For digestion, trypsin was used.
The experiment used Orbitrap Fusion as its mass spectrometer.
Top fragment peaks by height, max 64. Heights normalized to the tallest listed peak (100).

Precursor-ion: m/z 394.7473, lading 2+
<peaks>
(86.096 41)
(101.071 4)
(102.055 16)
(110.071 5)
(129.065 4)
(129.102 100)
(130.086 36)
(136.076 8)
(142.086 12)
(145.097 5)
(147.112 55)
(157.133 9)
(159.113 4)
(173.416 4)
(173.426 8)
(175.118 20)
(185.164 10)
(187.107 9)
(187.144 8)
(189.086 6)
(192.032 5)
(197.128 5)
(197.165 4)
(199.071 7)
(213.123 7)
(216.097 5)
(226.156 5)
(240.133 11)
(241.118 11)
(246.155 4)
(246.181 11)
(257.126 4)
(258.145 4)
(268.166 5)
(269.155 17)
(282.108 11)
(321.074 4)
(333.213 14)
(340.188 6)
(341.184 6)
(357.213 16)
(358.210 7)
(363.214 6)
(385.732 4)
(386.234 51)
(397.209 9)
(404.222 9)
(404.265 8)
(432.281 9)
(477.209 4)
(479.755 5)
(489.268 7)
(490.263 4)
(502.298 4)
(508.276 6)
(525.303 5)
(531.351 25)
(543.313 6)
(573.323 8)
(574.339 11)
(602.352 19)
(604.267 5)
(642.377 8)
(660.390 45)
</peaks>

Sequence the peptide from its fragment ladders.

From precursor m/z 394.7473 and charge 2+, the neutral mass comes to 787.480 Da.

y series | from C-terminus | start H2O + H+ (19.018):
y1 147.112: +128.094 = K
y2 246.181: +99.069 = V
y3 333.213: +87.032 = S
y4 432.281: +99.068 = V
y5 531.351: +99.070 = V
y6 660.390: +129.039 = E
Step from the final y ion to the whole peptide (MH+): 128.10 = K

b series, read from the N-terminus, beginning at a proton (1.007):
b2 258.145: +257.138 = perhaps E + K, or R + T (order unknown)
b3 357.213: +99.068 = V
b5 543.313: +186.100 = perhaps S + V (order unknown)
b6 642.377: +99.064 = V
The last b ion falls 128.10 short of MH+ minus water, which corresponds to K

The matched peptide is KEVVSVK, calculated mass 787.480 Da.

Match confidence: 99%
Annotation: 129.102 [y1-H2O] | 147.112 [y1] | 386.234 [p-NH3++] | 660.390 [y6] | 130.086 [y1-NH3] | 531.351 [y5] | 357.213 [b3] | 102.055 [Imm-E] | 333.213 [y3] | 241.118 [b2-NH3] | 246.181 [y2] | 240.133 [b2-H2O] | 432.281 [y4] | 642.377 [b6] | 543.313 [b5] | 340.188 [b3-NH3] | 525.303 [b5-H2O] | 258.145 [b2]